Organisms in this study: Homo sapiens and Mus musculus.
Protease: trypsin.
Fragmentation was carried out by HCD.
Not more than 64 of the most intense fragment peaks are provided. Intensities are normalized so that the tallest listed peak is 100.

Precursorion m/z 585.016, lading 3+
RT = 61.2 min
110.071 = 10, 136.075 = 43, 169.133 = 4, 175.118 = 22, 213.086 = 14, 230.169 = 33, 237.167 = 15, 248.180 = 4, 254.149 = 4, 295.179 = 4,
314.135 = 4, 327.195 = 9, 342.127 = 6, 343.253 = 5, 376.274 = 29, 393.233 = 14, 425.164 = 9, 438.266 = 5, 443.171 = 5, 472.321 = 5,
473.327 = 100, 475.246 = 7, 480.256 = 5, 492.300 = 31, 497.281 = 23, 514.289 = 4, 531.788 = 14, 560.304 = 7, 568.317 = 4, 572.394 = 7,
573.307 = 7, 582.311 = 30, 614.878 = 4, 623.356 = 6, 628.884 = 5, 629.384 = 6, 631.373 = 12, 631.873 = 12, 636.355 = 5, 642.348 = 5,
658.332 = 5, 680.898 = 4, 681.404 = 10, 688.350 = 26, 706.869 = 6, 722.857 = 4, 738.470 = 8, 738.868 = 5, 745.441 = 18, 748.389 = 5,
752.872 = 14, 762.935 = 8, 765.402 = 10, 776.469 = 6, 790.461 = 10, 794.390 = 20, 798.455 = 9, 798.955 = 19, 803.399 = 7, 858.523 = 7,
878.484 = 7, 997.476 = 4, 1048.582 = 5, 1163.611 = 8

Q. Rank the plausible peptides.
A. (+229.16)-YVPVGLLERPPQR (prob. 99%)

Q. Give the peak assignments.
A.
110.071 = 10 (?), 136.075 = 43 (Y immonium), 169.133 = 4 (?), 175.118 = 22 (y1), 213.086 = 14 (?), 230.169 = 33 (cleaved tag), 237.167 = 15 (?), 248.180 = 4 (?), 254.149 = 4 (int. PVG), 295.179 = 4 (?),
314.135 = 4 (?), 327.195 = 9 (y5²⁺), 342.127 = 6 (?), 343.253 = 5 (?), 376.274 = 29 (?), 393.233 = 14 (b1), 425.164 = 9 (?), 438.266 = 5 (?), 443.171 = 5 (?), 472.321 = 5 (?),
473.327 = 100 (?), 475.246 = 7 (?), 480.256 = 5 (y4-NH3), 492.300 = 31 (b2), 497.281 = 23 (y4), 514.289 = 4 (?), 531.788 = 14 (?), 560.304 = 7 (?), 568.317 = 4 (?), 572.394 = 7 (?),
573.307 = 7 (?), 582.311 = 30 (?), 614.878 = 4 (?), 623.356 = 6 (?), 628.884 = 5 (b9²⁺), 629.384 = 6 (b9²⁺ 13C), 631.373 = 12 (y11²⁺), 631.873 = 12 (y11²⁺ 13C), 636.355 = 5 (y5-NH3), 642.348 = 5 (?),
658.332 = 5 (?), 680.898 = 4 (y12²⁺), 681.404 = 10 (?), 688.350 = 26 (?), 706.869 = 6 (?), 722.857 = 4 (?), 738.470 = 8 (?), 738.868 = 5 (?), 745.441 = 18 (b5), 748.389 = 5 (?),
752.872 = 14 (?), 762.935 = 8 (?), 765.402 = 10 (y6-NH3), 776.469 = 6 (?), 790.461 = 10 (?), 794.390 = 20 (?), 798.455 = 9 (?), 798.955 = 19 (?), 803.399 = 7 (?), 858.523 = 7 (b6),
878.484 = 7 (y7-NH3), 997.476 = 4 (?), 1048.582 = 5 (y9-NH3), 1163.611 = 8 (?)

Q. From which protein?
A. tRNA-dihydrouridine(47) synthase [NAD(P)(+)]-like (Dus3l, Q91XI1, Mus musculus), residues 572 to 584.